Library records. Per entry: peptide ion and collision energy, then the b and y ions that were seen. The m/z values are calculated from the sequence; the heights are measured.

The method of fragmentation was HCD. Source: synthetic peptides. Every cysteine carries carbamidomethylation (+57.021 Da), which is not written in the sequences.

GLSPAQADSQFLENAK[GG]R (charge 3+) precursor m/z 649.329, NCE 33
731.379 = 100 y5 / 844.464 = 62 y6 / 602.337 = 57 y4 / 991.532 = 46 y7 / 171.113 = 39 b2 / 844.921 = 25 y14(2+) / 1206.623 = 19 y9 / 1392.687 = 17 y11
175.119 = 16 y1 / 258.145 = 16 b3 / 1321.650 = 15 y10 / 488.294 = 14 y3 / 417.257 = 9 y2 / 1119.591 = 8 y8 / 422.735 = 6 y6(2+) / 796.395 = 6 y13(2+)
888.437 = 6 y15(2+) / 1102.516 = 5 b11

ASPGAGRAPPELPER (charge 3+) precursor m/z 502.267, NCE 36
625.336 = 100 y12(2+) / 673.862 = 31 y13(2+) / 596.825 = 18 y11(2+) / 401.214 = 17 y3 / 514.298 = 13 y4 / 175.119 = 12 y1 / 740.394 = 10 y6 / 837.446 = 10 y7
561.307 = 7 y10(2+) / 159.076 = 6 b2 / 384.188 = 6 b5 / 419.227 = 5 y7(2+) / 908.484 = 5 y8 / 643.341 = 4 y5 / 201.111 = 3 y3(2+) / 370.701 = 2 y6(2+)
665.841 = 2 b14(2+)

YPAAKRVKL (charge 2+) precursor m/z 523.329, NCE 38
785.536 = 100 y7 / 441.798 = 86 y8(2+) / 714.498 = 54 y6 / 882.588 = 35 y8 / 643.461 = 15 y5 / 393.271 = 14 y7(2+) / 261.123 = 12 b2 / 515.366 = 7 y4
332.160 = 4 b3 / 260.197 = 3 y2 / 357.753 = 3 y6(2+) / 457.782 = 3 b8(2+) / 132.102 = 2 y1 / 687.394 = 2 b6

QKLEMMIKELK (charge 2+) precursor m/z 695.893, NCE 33
1134.626 = 100 y9 / 147.113 = 83 y1 / 260.197 = 83 y2 / 1021.542 = 75 y8 / 892.499 = 62 y7 / 517.334 = 54 y4 / 370.245 = 31 b3 / 389.239 = 31 y3
630.419 = 31 y5 / 631.864 = 19 y10(2+) / 257.161 = 17 b2 / 567.817 = 15 y9(2+) / 874.453 = 12 b7 / 1244.674 = 10 b10